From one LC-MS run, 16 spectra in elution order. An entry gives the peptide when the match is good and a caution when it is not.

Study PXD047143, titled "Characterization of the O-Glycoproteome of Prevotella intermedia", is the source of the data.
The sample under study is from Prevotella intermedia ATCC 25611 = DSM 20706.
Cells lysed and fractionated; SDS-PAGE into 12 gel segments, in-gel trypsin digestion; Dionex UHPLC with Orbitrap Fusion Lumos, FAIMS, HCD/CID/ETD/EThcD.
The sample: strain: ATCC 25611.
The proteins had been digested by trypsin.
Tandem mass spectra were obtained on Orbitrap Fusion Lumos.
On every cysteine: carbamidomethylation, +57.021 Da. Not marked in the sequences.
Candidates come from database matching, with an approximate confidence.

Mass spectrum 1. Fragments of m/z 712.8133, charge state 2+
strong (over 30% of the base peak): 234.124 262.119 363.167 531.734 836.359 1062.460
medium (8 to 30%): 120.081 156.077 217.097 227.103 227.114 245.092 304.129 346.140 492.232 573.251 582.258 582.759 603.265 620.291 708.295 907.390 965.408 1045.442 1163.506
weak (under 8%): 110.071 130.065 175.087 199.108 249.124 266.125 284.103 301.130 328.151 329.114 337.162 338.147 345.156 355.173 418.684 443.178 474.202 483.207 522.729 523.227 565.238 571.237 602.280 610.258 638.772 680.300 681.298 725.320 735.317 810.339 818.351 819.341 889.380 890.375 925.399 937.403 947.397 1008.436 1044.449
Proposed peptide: NFTPETDQHQAH, very high
Modifications: none
Calculated monoisotopic mass: 1423.6117 Da
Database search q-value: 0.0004
Ions assigned: immonium H = 110.071; immonium F = 120.081; y1+ = 156.077; int(TP) = 199.108; int(PE) = 227.103; y2+ = 227.114; a2+ = 234.124; b2-NH3+ = 245.092; int(FT) = 249.124; b2+ = 262.119; int(QH) = 266.125; int(TPE) = 328.151; y3-H2O+ = 337.162; y3-NH3+ = 338.147; b3-H2O+ = 345.156; b3-NH3+ = 346.140; y3+ = 355.173; b3+ = 363.167; y7++ = 418.684; int(PETD) = 443.178; y8-H2O++ = 474.202; y8++ = 483.207; y4+ = 492.232; y9-H2O++ = 522.729; y9-H2O++ iso1 = 523.227; y9++ = 531.734; int(PETDQ) = 571.237; y10-H2O++ = 573.251; y10++ = 582.258; y10++ iso1 = 582.759; y5-NH3+ = 603.265; y5+ = 620.291; int(PETDQH) = 708.295; y6+ = 735.317; y7-H2O+ = 818.351; y7-NH3+ = 819.341; y7+ = 836.359; y8-H2O+ = 947.397; y8+ = 965.408; y9-H2O+ = 1044.449; y9-NH3+ = 1045.442; y9+ = 1062.460; y10+ = 1163.506

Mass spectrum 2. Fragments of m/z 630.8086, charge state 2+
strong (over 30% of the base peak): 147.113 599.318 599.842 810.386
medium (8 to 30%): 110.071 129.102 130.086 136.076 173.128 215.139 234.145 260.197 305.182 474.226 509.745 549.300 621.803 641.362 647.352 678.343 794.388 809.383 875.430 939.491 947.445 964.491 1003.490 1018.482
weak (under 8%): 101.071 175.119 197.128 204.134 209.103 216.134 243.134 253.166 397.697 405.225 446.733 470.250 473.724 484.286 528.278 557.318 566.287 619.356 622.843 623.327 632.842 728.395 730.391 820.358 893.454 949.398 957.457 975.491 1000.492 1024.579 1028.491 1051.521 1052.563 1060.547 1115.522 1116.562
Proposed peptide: ELAHMESSISR via the M+1 peak, high
Modifications: none
Calculated monoisotopic mass: 1258.5976 Da
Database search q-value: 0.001
Ions assigned: immonium H = 110.071; y1+ = 175.119; a2+ = 215.139; b2+ = 243.134; y8++ = 473.724; y8++ iso1 = 474.226; y5+ = 549.300; y6+ = 678.343; y7+ = 809.383; y7+ iso1 = 810.386

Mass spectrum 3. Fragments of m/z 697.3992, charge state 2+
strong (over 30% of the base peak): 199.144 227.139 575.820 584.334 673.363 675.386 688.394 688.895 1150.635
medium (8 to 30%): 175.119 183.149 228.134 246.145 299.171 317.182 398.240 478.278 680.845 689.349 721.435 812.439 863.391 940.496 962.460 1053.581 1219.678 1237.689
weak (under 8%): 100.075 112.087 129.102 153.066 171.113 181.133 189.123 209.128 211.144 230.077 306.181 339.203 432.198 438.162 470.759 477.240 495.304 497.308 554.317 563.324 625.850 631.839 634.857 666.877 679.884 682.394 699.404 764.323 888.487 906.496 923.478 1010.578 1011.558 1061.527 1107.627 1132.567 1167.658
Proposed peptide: (+26.02)-VTPIQRPVGSTGR, low
Ions assigned: immonium R-NH3 = 112.087; y1+ = 175.119; int(PI-CO) = 183.149; a2+ = 199.144; b2-H2O+ = 209.128; int(PI) = 211.144; b2+ = 227.139; b3-H2O+ = 306.181; int(PIQ) = 339.203; y5+ = 477.240; int(PIQR) = 495.304; y11-NH3++ = 575.820; y11++ = 584.334; y12-H2O++ = 625.850; y12++ = 634.857; y7+ = 673.363; prec-H2O++ = 688.394; prec-H2O++ iso1 = 688.895; b6+ = 721.435; y8-NH3+ = 812.439; y9-NH3+ = 940.496; y10-NH3+ = 1053.581; y11-NH3+ = 1150.635; y11+ = 1167.658; b12+ = 1219.678

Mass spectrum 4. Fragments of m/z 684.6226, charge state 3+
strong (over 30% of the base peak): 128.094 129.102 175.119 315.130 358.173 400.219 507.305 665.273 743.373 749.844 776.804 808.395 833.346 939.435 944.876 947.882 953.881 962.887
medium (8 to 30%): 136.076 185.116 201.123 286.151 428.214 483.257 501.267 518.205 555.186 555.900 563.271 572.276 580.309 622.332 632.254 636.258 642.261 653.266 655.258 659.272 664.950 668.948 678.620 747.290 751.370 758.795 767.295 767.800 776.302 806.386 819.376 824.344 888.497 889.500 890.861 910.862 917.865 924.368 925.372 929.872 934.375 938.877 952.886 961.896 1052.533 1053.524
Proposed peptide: KGSDIPEEERDYYLER with an iron(III) ion in place of three protons (+52.911 Da) (unlocalised), low
Ions assigned: immonium Y = 136.076; y1+ = 175.119; y2-H2O+ = 286.151; y3-NH3+ = 400.219; b5-H2O+ = 483.257; b5+ = 501.267; y8++ = 572.276; y4+ = 580.309; prec-H2O+++ = 678.620; y5+ = 743.373; y11-H2O++ = 767.295; y11++ = 776.302

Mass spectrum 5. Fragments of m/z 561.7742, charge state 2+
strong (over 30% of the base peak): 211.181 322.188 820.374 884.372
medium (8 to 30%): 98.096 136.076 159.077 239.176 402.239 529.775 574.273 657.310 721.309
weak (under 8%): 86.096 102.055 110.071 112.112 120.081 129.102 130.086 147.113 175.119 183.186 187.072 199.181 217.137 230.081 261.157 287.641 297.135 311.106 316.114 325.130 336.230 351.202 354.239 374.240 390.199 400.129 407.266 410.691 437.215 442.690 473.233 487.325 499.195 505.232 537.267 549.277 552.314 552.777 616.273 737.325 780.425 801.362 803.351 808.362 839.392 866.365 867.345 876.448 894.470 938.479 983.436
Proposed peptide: (+26.02)-LVYM(+15.99)HDFR, moderate
Ions assigned: immonium L/I = 86.096; immonium H = 110.071; a1+ = 112.112; immonium F = 120.081; immonium Y = 136.076; y1+ = 175.119; a2+ = 211.181; b2+ = 239.176; y4++ = 287.641; int(YM(+15.99)) = 311.106; y2+ = 322.188; a3+ = 374.240; int(M(+15.99)HD) = 400.129; b3+ = 402.239; y6-CH4SO++ = 410.691; y3+ = 437.215; y6++ = 442.690; prec-CH4SO++ = 529.775; b4+ = 549.277; y4+ = 574.273; y5-CH4SO+ = 657.310; y5+ = 721.309; b6+ = 801.362; y6-CH4SO+ = 820.374; y6-H2O+ = 866.365; y6-NH3+ = 867.345; y6+ = 884.372; y7+ = 983.436

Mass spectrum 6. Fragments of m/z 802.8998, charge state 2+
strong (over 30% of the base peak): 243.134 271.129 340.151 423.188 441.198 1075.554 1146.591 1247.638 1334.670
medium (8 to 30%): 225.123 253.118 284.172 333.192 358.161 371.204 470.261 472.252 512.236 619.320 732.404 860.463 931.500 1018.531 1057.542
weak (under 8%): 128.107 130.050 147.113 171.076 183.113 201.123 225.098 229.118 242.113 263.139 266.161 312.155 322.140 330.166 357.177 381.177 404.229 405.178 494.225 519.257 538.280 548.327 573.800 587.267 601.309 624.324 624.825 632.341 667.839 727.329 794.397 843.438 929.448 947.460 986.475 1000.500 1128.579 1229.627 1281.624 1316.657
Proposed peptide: (+42.01)-DLSTAGSAQLFTSHK, high
Modifications: acetylation on the N-terminus
Calculated monoisotopic mass: 1603.7842 Da
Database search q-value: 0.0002
Ions assigned: a1+ = 130.050; y1+ = 147.113; int(LS-H2O) = 183.113; int(LS) = 201.123; int(SH) = 225.098; a2+ = 243.134; b2-H2O+ = 253.118; y2-H2O+ = 266.161; b2+ = 271.129; y2+ = 284.172; a3+ = 330.166; b3-H2O+ = 340.151; b3+ = 358.161; y3+ = 371.204; b4-H2O+ = 441.198; y4+ = 472.252; b5-H2O+ = 512.236; y10++ = 538.280; y11++ = 573.800; b6+ = 587.267; y5-H2O+ = 601.309; y5+ = 619.320; y12++ = 624.324; y12++ iso1 = 624.825; y13++ = 667.839; b8-H2O+ = 727.329; y6+ = 732.404; y7-NH3+ = 843.438; y7+ = 860.463; y8+ = 931.500; b10+ = 986.475; y9+ = 1018.531; y10-H2O+ = 1057.542; y10+ = 1075.554; y11-H2O+ = 1128.579; y11+ = 1146.591; y12-H2O+ = 1229.627; y12+ = 1247.638; y13-H2O+ = 1316.657; y13+ = 1334.670

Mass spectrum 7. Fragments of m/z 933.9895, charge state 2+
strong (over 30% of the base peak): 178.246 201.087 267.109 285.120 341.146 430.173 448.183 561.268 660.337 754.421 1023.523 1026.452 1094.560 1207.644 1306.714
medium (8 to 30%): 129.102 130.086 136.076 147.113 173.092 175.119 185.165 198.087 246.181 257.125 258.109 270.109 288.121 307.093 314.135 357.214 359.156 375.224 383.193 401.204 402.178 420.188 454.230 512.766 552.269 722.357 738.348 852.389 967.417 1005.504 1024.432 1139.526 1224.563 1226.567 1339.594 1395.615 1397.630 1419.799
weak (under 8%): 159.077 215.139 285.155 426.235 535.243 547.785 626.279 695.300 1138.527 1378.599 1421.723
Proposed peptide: (+26.02)-NGSYIVIAPGDHELTVR, high
Modifications: an acetaldehyde adduct on the N-terminus
Calculated monoisotopic mass: 1865.9636 Da
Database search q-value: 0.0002
Source protein: Fimbrillin family protein (CTM59_01955, A0A2M8TLU9)
Position in protein: 246-262
Species: Prevotella intermedia
Ions assigned: immonium Y = 136.076; y1+ = 175.119; b2+ = 198.087; int(LT) = 215.139; a3+ = 257.125; b3-H2O+ = 267.109; int(PGD) = 270.109; b3+ = 285.120; int(APGD) = 341.146; a4+ = 420.188; b4-H2O+ = 430.173; b4+ = 448.183; y10++ = 547.785; b5+ = 561.268; b6+ = 660.337; y6+ = 754.421; y9-H2O+ = 1005.504; y9+ = 1023.523; y10+ = 1094.560; y11+ = 1207.644; y12+ = 1306.714; y13+ = 1419.799

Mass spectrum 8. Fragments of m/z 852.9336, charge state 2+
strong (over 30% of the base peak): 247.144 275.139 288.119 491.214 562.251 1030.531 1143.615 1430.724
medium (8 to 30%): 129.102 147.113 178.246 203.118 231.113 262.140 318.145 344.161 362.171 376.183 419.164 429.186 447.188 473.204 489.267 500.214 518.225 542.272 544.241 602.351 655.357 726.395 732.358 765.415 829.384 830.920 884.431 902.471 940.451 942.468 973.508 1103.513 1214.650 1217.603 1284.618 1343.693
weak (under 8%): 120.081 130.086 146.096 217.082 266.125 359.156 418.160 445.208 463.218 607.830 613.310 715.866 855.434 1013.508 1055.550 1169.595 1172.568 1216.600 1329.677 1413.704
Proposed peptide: (+26.02)-TFSEAIGAHYIINDK, moderate
Ions assigned: immonium F = 120.081; y1-H2O+ = 129.102; y1-NH3+ = 130.086; y1+ = 147.113; int(SE) = 217.082; a2+ = 247.144; y2+ = 262.140; int(GAH) = 266.125; b2+ = 275.139; int(SEA) = 288.119; b3-H2O+ = 344.161; y3-NH3+ = 359.156; b3+ = 362.171; y3+ = 376.183; int(GAHY) = 429.186; a4+ = 463.218; b4-H2O+ = 473.204; y4+ = 489.267; b4+ = 491.214; b5-H2O+ = 544.241; b5+ = 562.251; y5+ = 602.351; y11++ = 607.830; y13++ = 715.866; b7+ = 732.358; y6+ = 765.415; y7+ = 902.471; b9+ = 940.451; y8+ = 973.508; y9-NH3+ = 1013.508; y9+ = 1030.531; b10+ = 1103.513; y10+ = 1143.615; y11+ = 1214.650; b11+ = 1216.600; b11+ iso1 = 1217.603; b12+ = 1329.677; y12+ = 1343.693; y13-NH3+ = 1413.704; y13+ = 1430.724

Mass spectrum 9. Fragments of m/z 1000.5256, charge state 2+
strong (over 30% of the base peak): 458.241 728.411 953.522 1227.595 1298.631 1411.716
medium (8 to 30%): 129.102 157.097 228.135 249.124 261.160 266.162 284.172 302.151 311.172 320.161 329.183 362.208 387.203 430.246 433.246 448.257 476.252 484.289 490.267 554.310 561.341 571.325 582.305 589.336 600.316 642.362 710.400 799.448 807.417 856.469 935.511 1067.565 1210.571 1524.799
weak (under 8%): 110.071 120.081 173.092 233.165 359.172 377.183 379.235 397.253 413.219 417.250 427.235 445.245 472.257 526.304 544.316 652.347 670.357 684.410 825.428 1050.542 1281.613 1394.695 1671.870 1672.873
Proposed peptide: GVATFILACNPGAPFSLHK, very high
Modifications: only the fixed ones
Calculated monoisotopic mass: 1999.0350 Da
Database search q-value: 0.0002
Ions assigned: immonium H = 110.071; immonium F = 120.081; a2+ = 129.102; b2+ = 157.097; int(AT) = 173.092; b3+ = 228.135; int(FI-CO) = 233.165; int(TF) = 249.124; int(FI) = 261.160; y2-H2O+ = 266.162; y2+ = 284.172; int(ATF-H2O) = 302.151; b4-H2O+ = 311.172; int(ATF) = 320.161; b4+ = 329.183; int(TFI) = 362.208; y3+ = 397.253; int(ATFI) = 433.246; int(PFSL) = 445.245; a5+ = 448.257; b5-H2O+ = 458.241; b5+ = 476.252; y4+ = 484.289; a6+ = 561.341; b6-H2O+ = 571.325; int(PFSLH) = 582.305; b6+ = 589.336; b7-H2O+ = 684.410; y6-H2O+ = 710.400; y6+ = 728.411; y7+ = 799.448; y8+ = 856.469; y9-H2O+ = 935.511; y9+ = 953.522; y10-NH3+ = 1050.542; y10+ = 1067.565; y11-NH3+ = 1210.571; y11+ = 1227.595; y12-NH3+ = 1281.613; y12+ = 1298.631; y13-NH3+ = 1394.695; y13+ = 1411.716; y14+ = 1524.799; y15+ = 1671.870; y15+ iso1 = 1672.873

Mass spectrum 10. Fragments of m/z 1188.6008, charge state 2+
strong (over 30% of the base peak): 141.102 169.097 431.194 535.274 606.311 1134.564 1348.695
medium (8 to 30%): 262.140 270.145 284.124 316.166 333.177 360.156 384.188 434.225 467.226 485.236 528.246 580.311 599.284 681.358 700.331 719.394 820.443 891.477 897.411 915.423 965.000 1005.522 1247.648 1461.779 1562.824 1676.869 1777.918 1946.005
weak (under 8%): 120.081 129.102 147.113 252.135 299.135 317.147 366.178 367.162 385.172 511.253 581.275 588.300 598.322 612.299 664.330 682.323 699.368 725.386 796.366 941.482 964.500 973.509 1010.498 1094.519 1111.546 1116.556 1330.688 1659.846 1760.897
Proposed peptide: (+26.02)-AAFDPATNTLTLENATIATTADK, high
Modifications: an acetaldehyde adduct on the N-terminus
Calculated monoisotopic mass: 2375.1856 Da
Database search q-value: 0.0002
Ions assigned: immonium F = 120.081; y1-H2O+ = 129.102; a2+ = 141.102; y1+ = 147.113; b2+ = 169.097; int(PAT-H2O) = 252.135; y2+ = 262.140; int(PAT) = 270.145; int(DPA) = 284.124; int(TNT-H2O) = 299.135; b3+ = 316.166; int(TNT) = 317.147; y3+ = 333.177; int(FDP) = 360.156; int(PATN) = 384.188; int(DPAT) = 385.172; b4+ = 431.194; y4+ = 434.225; int(PATNT) = 485.236; b5+ = 528.246; y5+ = 535.274; b6-H2O+ = 581.275; y6-H2O+ = 588.300; int(PATNTL) = 598.322; b6+ = 599.284; y6+ = 606.311; b7-H2O+ = 682.323; b7+ = 700.331; y7+ = 719.394; b8-H2O+ = 796.366; y8+ = 820.443; y9+ = 891.477; b9-H2O+ = 897.411; b9+ = 915.423; y19-H2O++ = 964.500; y19-NH3++ = 965.000; y19++ = 973.509; y10+ = 1005.522; b10-H2O+ = 1010.498; b11-H2O+ = 1111.546; y11-H2O+ = 1116.556; y11+ = 1134.564; y12+ = 1247.648; y13-H2O+ = 1330.688; y13+ = 1348.695; y14+ = 1461.779; y15+ = 1562.824; y16-NH3+ = 1659.846; y16+ = 1676.869; y17-NH3+ = 1760.897; y17+ = 1777.918; y19+ = 1946.005

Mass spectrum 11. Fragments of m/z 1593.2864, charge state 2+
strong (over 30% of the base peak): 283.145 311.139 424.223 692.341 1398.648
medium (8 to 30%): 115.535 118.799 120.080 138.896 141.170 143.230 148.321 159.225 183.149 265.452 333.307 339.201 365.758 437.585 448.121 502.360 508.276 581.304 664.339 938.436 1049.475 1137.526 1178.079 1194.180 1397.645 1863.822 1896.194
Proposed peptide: YFIVPLQGNATTQLQNPYAQGNGW(+15.99)FVDK, very low
Ions assigned: immonium F = 120.080; a2+ = 283.145; b2+ = 311.139; int(PLQ) = 339.201; b3+ = 424.223; y4+ = 508.276; int(PLQGNA) = 581.304; y5-H2O+ = 692.341; y8+ = 938.436; y9-NH3+ = 1049.475; y10+ = 1137.526; y12+ = 1397.645; y12+ iso1 = 1398.648

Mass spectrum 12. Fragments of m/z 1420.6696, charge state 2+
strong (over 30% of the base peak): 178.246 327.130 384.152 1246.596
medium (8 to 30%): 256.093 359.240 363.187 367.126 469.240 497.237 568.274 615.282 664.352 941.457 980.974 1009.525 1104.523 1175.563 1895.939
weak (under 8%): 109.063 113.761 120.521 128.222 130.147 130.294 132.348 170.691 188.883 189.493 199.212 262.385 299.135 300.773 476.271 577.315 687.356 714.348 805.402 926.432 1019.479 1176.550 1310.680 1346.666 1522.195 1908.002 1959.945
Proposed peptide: (+26.02)-NDAGIATPDPGAM(+15.99)ELVAAYNYSTLTDK, moderate; (+26.02)-NDAGIATPDP(+15.99)GAMELVAAYNYSTLTDK, very low
The peaks do not settle the modification site.
Ions assigned for the first candidate: b2+ = 256.093; a3+ = 299.135; b3+ = 327.130; y3+ = 363.187; b4-NH3+ = 367.126; b4+ = 384.152; a5+ = 469.240; y4+ = 476.271; b5+ = 497.237; b6+ = 568.274; y5+ = 577.315; int(PGAM(+15.99)EL) = 615.282; y6+ = 664.352; y8+ = 941.457; y9+ = 1104.523; y10+ = 1175.563; y11+ = 1246.596; y18-CH4SO+ = 1895.939; y18+ = 1959.945

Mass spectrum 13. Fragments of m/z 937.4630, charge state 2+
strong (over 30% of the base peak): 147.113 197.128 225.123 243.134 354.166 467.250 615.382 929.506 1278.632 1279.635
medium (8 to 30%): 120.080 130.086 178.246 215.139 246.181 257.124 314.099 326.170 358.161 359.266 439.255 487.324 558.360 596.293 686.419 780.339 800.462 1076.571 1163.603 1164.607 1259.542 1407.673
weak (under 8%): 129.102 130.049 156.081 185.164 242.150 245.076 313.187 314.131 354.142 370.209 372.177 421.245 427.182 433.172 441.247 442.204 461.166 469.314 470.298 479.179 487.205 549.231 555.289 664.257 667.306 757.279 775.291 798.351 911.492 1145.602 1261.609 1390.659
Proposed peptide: EIE(-18.01)LEDSFENAGAQLVK, moderate; EIELE(-18.01)DSFENAGAQLVK, very low
The peaks do not settle the modification site.
Ions assigned for the first candidate: immonium F = 120.080; y1-H2O+ = 129.102; y1-NH3+ = 130.086; y1+ = 147.113; a2+ = 215.139; b2-H2O+ = 225.123; int(QL) = 242.150; b2+ = 243.134; int(ED) = 245.076; y2+ = 246.181; int(GAQ) = 257.124; int(AQL) = 313.187; a3+ = 326.170; b3+ = 354.166; int(LED) = 358.161; y3+ = 359.266; int(GAQL) = 370.209; a4+ = 439.255; b4+ = 467.250; y4-H2O+ = 469.314; y4-NH3+ = 470.298; int(EDSF) = 479.179; y4+ = 487.324; y5+ = 558.360; b5+ = 596.293; y6+ = 615.382; y7+ = 686.419; b7-H2O+ = 780.339; b7+ = 798.351; y8+ = 800.462; y9-H2O+ = 911.492; y9+ = 929.506; y10+ = 1076.571; y11-H2O+ = 1145.602; y11+ = 1163.603; y11+ iso1 = 1164.607; b11+ = 1259.542; y12-NH3+ = 1261.609; y12+ = 1278.632; y12+ iso1 = 1279.635; y13-NH3+ = 1390.659; y13+ = 1407.673

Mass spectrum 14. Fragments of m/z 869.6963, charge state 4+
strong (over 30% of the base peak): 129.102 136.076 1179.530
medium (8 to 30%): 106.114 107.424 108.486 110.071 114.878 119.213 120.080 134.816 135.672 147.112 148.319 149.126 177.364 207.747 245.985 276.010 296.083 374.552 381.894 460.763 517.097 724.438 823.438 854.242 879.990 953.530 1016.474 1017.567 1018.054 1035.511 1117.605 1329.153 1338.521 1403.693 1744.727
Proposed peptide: AYKDVEFYYYVQFILSSQLKAVHEYATAK via the M+1 peak, high
Modifications: none
Calculated monoisotopic mass: 3473.7547 Da
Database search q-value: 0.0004
Ions assigned: immonium H = 110.071; immonium F = 120.080; y1-H2O+ = 129.102; immonium Y = 136.076; y1+ = 147.112; y15++ = 823.438; y16++ = 879.990; y17++ = 953.530; b8+ = 1016.474; y18++ = 1017.567; y10+ = 1117.605; b9+ = 1179.530

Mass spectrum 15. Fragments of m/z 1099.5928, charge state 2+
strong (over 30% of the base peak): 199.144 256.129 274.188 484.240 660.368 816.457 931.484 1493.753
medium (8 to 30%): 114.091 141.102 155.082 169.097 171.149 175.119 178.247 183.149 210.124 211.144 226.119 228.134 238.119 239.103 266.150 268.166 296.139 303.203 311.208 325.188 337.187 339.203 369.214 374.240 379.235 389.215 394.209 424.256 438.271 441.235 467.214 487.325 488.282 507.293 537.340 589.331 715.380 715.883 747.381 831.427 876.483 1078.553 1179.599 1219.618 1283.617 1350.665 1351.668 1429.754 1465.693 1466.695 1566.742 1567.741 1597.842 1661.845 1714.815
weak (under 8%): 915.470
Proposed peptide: VVIGPAPAPITEYELMIAGTK(+27.99), very low; VVIGPAPAPIT(+27.99)EYELMIAGTK, very low; VVIGPAPAPITEYELMIAGT(+27.99)K, very low
The peaks do not settle the modification site.
Ions assigned for the first candidate: a2+ = 171.149; b2+ = 199.144; b6+ = 537.340; y13++ = 747.381; y15++ = 831.427; y17++ = 915.470; y11+ = 1283.617; y13+ = 1493.753; y15+ = 1661.845

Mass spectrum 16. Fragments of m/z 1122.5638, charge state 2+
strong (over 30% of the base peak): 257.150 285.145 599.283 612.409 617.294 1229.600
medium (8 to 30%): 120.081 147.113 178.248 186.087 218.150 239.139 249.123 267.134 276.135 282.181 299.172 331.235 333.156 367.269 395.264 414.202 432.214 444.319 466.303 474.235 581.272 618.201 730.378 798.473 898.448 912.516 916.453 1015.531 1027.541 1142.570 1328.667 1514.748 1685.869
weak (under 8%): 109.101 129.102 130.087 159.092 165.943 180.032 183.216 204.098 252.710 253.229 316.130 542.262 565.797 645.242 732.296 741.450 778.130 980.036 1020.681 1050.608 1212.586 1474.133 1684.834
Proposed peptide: (+42.01)-ELFQGLWVSDDNGEPALLAK, moderate
Ions assigned: immonium F = 120.081; y1-H2O+ = 129.102; y1-NH3+ = 130.087; y1+ = 147.113; immonium W = 159.092; int(QG) = 186.087; y2+ = 218.150; a2+ = 257.150; b2-H2O+ = 267.134; int(FQ) = 276.135; int(PAL) = 282.181; b2+ = 285.145; int(QGL) = 299.172; y3+ = 331.235; int(FQG) = 333.156; int(PALL) = 395.264; b3-H2O+ = 414.202; b3+ = 432.214; y4+ = 444.319; int(PALLA) = 466.303; b4-H2O+ = 542.262; b5-H2O+ = 599.283; y6+ = 612.409; b5+ = 617.294; b6+ = 730.378; y7+ = 741.450; y8+ = 798.473; b7-H2O+ = 898.448; y9+ = 912.516; b7+ = 916.453; b8+ = 1015.531; y10+ = 1027.541; y11+ = 1142.570; y12-NH3+ = 1212.586; y12+ = 1229.600; y13+ = 1328.667; y14+ = 1514.748